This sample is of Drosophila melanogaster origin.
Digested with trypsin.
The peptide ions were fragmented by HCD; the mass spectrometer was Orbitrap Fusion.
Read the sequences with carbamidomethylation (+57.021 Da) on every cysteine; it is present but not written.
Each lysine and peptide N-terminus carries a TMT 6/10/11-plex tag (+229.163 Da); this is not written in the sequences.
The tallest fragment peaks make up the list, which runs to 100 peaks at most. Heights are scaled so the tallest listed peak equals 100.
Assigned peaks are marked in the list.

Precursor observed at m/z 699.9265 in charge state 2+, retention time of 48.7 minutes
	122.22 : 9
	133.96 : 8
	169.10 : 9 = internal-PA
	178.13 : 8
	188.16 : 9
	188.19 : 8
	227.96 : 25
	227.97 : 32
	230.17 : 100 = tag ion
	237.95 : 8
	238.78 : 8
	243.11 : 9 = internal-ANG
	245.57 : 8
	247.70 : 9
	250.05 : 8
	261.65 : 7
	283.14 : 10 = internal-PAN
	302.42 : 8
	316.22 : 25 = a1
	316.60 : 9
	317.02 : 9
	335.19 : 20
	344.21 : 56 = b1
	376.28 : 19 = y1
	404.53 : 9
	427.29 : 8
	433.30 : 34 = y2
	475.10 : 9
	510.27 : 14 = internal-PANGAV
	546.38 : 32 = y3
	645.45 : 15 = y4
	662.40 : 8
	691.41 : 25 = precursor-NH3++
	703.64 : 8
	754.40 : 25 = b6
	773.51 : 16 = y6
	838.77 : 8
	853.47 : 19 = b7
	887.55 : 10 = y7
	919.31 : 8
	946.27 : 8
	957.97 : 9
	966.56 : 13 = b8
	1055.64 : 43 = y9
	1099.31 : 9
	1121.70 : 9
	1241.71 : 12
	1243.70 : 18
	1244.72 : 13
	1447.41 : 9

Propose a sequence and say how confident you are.
NPANGAVIGK 99%

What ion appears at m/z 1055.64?
Ion: y9. m/z: 1055.64. Corresponds to the last 9 residues (PANGAVIGK), charge 1+.

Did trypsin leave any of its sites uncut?
Zero missed sites.

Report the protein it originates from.
Succinate-semialdehyde dehydrogenase (Ssadh, Q9VBP6), residues 51 to 60.

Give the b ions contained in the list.
b1, b6, b7 and b8.